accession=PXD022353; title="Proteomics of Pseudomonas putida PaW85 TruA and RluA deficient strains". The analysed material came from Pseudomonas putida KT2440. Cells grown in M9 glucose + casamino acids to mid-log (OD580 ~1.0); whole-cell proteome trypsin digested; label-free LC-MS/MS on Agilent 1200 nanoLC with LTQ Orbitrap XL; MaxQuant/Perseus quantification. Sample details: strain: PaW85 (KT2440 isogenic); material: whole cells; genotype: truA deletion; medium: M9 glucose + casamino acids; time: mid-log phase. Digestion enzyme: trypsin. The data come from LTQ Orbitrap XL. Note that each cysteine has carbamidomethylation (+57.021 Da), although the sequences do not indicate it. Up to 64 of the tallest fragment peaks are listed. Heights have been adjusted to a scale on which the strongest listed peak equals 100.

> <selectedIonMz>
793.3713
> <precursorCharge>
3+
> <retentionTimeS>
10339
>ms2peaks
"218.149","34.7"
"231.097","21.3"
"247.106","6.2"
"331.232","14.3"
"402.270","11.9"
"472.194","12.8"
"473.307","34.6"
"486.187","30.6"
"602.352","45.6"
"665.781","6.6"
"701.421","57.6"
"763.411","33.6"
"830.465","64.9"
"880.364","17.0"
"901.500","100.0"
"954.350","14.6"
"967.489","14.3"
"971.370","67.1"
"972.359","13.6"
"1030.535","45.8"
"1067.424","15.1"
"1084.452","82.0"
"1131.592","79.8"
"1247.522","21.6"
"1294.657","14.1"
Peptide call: QVMHEADCLYTEAEVEAAIAK
Conf.: secure, 99%
Also possible: none in contention
Formula: C101H160N26O36S2 | Error: -0.4 ppm | Protein match: Hypoxanthine-guanine phosphoribosyltransferase (PP_0747, Q88PV1) | Protein positions: 10-30 | Protein's organism: Pseudomonas putida | Neutral mass: 2377.092 Da | Order taken from the database: Q1-C8, A20-K21
Labelled peaks: 218.149 y(2), 231.097 int TE, 331.232 y(3), 402.270 y(4), 473.307 y(5), 486.187 b(8)(2+), 602.352 y(6), 665.781 b(11)-H2O(2+), 701.421 y(7), 830.465 y(8), 880.364 b(15)-NH3(2+), 901.500 y(9), 954.350 b(8)-NH3, 971.370 b(8), 1030.535 y(10), 1067.424 b(9)-NH3, 1084.452 b(9), 1131.592 y(11), 1247.522 b(10), 1294.657 y(12)